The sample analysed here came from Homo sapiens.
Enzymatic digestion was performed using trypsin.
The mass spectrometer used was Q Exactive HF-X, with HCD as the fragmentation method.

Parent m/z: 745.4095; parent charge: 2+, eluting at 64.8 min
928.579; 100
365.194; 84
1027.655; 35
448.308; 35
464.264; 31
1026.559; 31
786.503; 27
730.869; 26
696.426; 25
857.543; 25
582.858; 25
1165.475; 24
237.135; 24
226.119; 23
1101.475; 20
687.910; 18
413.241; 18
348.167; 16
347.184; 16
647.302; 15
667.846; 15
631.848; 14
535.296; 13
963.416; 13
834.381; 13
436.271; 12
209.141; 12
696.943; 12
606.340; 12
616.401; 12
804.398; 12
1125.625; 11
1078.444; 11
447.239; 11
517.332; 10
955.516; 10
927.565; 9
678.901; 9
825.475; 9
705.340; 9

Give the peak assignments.
928.579 = y10-98, 365.194 = b3, 1027.655 = y11-98, 448.308 = y4, 464.264 = b4, 1026.559 = y10, 786.503 = y8-98, 696.426 = precursor-98(2+), 857.543 = y9-98, 582.858 = y12-98(2+), 237.135 = int HV, 348.167 = b3-17, 347.184 = b3-18, 631.848 = y12(2+), 535.296 = b5, 436.271 = a4, 209.141 = int HV-28, 606.340 = b6, 616.401 = y6-98, 1125.625 = y11, 447.239 = b4-17, 517.332 = y5-98, 955.516 = y9

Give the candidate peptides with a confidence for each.
1. LNHVAAGLVS[Phospho]PSLK[Label:2H(4)] - 98%